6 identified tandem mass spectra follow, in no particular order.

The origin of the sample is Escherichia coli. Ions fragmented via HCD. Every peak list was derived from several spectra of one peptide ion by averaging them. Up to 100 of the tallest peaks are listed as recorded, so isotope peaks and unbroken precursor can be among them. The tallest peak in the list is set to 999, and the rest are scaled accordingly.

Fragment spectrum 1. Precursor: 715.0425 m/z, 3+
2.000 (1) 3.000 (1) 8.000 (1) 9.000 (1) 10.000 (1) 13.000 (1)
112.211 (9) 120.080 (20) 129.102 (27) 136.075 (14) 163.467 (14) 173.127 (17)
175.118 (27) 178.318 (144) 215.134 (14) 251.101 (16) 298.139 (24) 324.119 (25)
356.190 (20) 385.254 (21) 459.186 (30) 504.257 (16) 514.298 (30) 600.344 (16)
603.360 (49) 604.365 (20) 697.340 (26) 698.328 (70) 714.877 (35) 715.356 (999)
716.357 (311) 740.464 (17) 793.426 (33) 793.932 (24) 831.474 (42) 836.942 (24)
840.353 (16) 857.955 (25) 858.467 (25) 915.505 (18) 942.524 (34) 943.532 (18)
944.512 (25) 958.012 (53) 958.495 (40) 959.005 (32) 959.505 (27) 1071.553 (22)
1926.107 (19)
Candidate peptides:
1) N(+0.98)LSLESAIDKESDLLEPLR (near certain, 99%)
Elemental formula: C92H155N23O35
Organism: Escherichia coli
Annotation: y1 = 175.118, b3-H2O = 298.139, y3 = 385.254, y4 = 514.298, y10++ = 600.344, b7-H2O = 698.328, y6 = 740.464, y14++ = 793.426, y14++ M+1 = 793.932, y15++ = 857.955, y15++ M+1 = 858.467, y8 = 942.524, y8 M+1 = 943.532, y17++ = 958.012, y9 = 1071.553

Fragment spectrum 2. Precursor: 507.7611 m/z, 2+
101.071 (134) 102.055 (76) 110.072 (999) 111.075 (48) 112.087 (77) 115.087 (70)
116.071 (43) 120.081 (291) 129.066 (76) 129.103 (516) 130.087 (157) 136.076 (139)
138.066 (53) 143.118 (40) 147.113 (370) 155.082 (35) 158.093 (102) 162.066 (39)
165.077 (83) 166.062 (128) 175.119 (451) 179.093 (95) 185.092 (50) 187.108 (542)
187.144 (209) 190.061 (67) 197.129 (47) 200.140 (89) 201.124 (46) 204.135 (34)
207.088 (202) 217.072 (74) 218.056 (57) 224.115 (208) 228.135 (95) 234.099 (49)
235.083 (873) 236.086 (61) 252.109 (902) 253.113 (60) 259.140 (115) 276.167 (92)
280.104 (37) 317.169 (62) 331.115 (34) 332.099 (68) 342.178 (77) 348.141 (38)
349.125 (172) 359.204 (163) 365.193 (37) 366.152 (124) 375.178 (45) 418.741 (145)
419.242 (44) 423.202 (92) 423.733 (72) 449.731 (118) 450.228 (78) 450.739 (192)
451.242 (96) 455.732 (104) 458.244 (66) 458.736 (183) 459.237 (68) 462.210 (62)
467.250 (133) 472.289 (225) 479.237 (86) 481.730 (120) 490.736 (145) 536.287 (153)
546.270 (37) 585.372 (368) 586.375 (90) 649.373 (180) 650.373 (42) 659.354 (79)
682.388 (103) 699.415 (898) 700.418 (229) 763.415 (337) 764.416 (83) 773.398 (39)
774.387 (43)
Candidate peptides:
1) NHNLIM(+15.99)TR (near certain, 99%)
Elemental formula: C41H71N15O13S
Organism: Escherichia coli
Annotation: imm. H = 110.072, imm. H M+1 = 111.075, imm. R-NH3 = 112.087, y1-NH3 = 158.093, y1 = 175.119, int. NL-CO = 200.140, a2 = 224.115, int. NL = 228.135, b2-H2O = 234.099, b2-NH3 = 235.083, b2-NH3 M+1 = 236.086, b2 = 252.109, b2 M+1 = 253.113, y2-NH3 = 259.140, y2 = 276.167, b3-H2O = 348.141, b3-NH3 = 349.125, y3-CH4SO = 359.204, int. HNL = 365.193, b3 = 366.152, y7-CH4SO++ = 418.741, y7-CH4SO++ M+1 = 419.242, y3 = 423.202, y7++ = 450.739, a4 = 451.242, b4-NH3 = 462.210, y4-CH4SO = 472.289, b4 = 479.237, y4 = 536.287, y5-CH4SO = 585.372, y5-CH4SO M+1 = 586.375, y5 = 649.373, y5 M+1 = 650.373, y6-CH4SO = 699.415, y6-CH4SO M+1 = 700.418, y6 = 763.415, y6 M+1 = 764.416

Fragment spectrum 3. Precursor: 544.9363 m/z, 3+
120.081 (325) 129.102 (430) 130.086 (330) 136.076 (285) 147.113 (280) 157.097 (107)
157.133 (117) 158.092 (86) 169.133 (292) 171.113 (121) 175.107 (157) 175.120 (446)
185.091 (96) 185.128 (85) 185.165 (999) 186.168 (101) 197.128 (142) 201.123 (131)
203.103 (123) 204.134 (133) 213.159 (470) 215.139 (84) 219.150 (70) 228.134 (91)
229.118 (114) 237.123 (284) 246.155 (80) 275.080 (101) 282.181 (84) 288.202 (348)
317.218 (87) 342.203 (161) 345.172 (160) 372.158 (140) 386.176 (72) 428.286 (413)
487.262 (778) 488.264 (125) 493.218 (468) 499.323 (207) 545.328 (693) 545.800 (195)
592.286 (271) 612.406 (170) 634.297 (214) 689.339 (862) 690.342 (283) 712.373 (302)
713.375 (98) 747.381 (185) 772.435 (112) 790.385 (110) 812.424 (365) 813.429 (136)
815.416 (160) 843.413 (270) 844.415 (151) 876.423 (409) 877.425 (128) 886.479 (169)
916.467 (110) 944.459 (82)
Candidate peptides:
1) NDRVIGGMTPVC(+57.02)SAR (near certain, 99%)
Elemental formula: C65H113N23O22S2
Organism: Escherichia coli
Annotation: y1-NH3 = 158.092, y1 = 175.120, int. IGG = 228.134, y2 = 246.155, y6++ = 345.172, b3 = 386.176, y4 = 493.218, y5 = 592.286, y6 = 689.339, y6 M+1 = 690.342, b7 = 712.373, b7 M+1 = 713.375, y7 = 790.385, a8 = 815.416, b8 = 843.413, b8 M+1 = 844.415, a9 = 916.467, b9 = 944.459

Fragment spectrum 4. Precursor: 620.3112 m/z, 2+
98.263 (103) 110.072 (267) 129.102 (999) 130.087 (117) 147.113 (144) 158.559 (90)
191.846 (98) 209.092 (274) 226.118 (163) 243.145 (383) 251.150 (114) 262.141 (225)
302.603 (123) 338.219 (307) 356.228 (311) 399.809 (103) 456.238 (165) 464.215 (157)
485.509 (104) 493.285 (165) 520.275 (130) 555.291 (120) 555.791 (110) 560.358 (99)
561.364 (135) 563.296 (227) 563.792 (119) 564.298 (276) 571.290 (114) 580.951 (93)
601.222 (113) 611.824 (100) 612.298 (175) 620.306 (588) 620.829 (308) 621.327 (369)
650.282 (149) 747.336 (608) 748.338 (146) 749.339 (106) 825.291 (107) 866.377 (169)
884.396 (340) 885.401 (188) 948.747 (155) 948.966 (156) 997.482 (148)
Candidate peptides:
1) NKIHPGEAMDK (near certain, 99%)
Elemental formula: C52H86N16O17S
Organism: Escherichia coli
Annotation: imm. H = 110.072, y1-H2O = 129.102, y1-NH3 = 130.087, y1 = 147.113, b2-NH3 = 226.118, b2 = 243.145, int. IH = 251.150, y2 = 262.141, b3-H2O = 338.219, b3 = 356.228, y4 = 464.215, b4 = 493.285, y10++ = 563.296, y10++ M+1 = 563.792, int. PGEAMD = 601.222, p++ = 620.306, y6 = 650.282, y7 = 747.336, y7 M+1 = 748.338, y7 M+2 = 749.339, y8-H2O = 866.377, y8 = 884.396, y8 M+1 = 885.401, y9 = 997.482

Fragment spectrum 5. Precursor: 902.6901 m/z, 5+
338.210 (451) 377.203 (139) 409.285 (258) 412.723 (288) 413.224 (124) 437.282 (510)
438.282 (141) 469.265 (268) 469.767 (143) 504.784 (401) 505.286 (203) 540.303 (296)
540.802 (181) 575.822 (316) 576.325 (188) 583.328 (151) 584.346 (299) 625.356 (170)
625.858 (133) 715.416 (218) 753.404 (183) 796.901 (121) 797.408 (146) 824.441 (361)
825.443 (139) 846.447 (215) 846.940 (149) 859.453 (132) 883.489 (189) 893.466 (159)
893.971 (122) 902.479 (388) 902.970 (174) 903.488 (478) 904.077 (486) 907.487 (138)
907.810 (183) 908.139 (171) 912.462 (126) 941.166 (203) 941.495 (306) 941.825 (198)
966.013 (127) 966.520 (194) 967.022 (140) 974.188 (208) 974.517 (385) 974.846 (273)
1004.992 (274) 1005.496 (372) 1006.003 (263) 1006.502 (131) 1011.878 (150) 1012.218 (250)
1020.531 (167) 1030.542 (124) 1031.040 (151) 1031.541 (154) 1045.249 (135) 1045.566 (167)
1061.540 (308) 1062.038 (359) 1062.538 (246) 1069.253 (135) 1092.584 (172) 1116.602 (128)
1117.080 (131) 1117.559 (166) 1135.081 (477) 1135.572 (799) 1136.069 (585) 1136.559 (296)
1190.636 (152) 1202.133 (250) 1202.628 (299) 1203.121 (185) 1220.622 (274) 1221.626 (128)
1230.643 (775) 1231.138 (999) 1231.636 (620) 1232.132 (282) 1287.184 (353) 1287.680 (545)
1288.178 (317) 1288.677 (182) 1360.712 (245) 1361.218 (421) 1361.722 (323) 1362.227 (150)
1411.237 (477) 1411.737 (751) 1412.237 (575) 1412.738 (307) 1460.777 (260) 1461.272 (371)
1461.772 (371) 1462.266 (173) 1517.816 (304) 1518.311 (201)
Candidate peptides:
1) NLPAVSPAMVAIAAAVLVTFIGGLYFITHHKKEESETLQSQK (very likely, 90%)
Elemental formula: C206H330N52O59S
Organism: Escherichia coli
Annotation: int. PAMVAI = 583.328, y14-NH3++ = 846.447, y14-NH3++ M+1 = 846.940, y23+++ = 907.487, y23+++ M+1 = 907.810, y23+++ M+2 = 908.139, y24+++ = 941.166, y24+++ M+1 = 941.495, y24+++ M+2 = 941.825, y25+++ = 974.188, y25+++ M+1 = 974.517, y25+++ M+2 = 974.846, y26+++ = 1011.878, y26+++ M+1 = 1012.218, y18++ = 1117.080, y20++ = 1202.133, y20++ M+1 = 1202.628, y20++ M+2 = 1203.121, y21++ = 1230.643, y21++ M+1 = 1231.138, y21++ M+2 = 1231.636, y21++ M+3 = 1232.132, y22++ = 1287.184, y22++ M+1 = 1287.680, y22++ M+2 = 1288.178, y22++ M+3 = 1288.677, y23++ = 1360.712, y23++ M+1 = 1361.218, y23++ M+2 = 1361.722, y23++ M+3 = 1362.227, y24++ = 1411.237, y24++ M+1 = 1411.737, y24++ M+2 = 1412.237, y24++ M+3 = 1412.738, y25++ = 1460.777, y25++ M+1 = 1461.272, y25++ M+2 = 1461.772, y25++ M+3 = 1462.266

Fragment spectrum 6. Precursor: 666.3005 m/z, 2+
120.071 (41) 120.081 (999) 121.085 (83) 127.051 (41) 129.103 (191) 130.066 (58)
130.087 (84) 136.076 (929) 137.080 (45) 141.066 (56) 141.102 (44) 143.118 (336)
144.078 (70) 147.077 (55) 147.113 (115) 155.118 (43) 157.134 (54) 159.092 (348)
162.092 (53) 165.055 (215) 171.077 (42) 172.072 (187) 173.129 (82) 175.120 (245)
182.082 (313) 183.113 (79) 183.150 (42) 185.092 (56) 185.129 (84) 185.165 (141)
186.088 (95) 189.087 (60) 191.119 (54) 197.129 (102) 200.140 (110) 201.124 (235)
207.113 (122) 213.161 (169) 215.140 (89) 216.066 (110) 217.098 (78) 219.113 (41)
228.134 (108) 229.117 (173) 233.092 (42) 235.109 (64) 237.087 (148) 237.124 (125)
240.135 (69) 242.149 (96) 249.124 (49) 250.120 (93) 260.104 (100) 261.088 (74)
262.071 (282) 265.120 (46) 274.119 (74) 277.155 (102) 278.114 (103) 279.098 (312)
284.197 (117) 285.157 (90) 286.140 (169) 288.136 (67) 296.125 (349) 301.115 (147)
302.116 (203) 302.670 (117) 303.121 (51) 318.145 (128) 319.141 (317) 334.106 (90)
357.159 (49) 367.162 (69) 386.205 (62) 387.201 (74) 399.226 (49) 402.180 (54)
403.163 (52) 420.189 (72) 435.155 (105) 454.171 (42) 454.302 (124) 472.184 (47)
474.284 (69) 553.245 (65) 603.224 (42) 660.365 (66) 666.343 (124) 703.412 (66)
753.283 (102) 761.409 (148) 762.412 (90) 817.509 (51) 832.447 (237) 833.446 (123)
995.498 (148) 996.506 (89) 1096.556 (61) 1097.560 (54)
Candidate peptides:
1) NGFTSMDIGLNY (near certain, 99%)
Elemental formula: C58H86N14O20S
Annotation: imm. F = 120.081, imm. F M+1 = 121.085, imm. Y = 136.076, imm. Y M+1 = 137.080, a2 = 144.078, b2 = 172.072, y1 = 182.082, y2-H2O = 278.114, y2-NH3 = 279.098, int. IGL = 284.197, int. GLN = 285.157, int. DIG = 286.140, y2 = 296.125, b3-NH3 = 302.116, b3-NH3 M+1 = 303.121, b3 = 319.141, int. SMD = 334.106, int. DIGL = 399.226, b4-H2O = 402.180, b4-NH3 = 403.163, b4 = 420.189, int. TSMD = 435.155, b7 = 753.283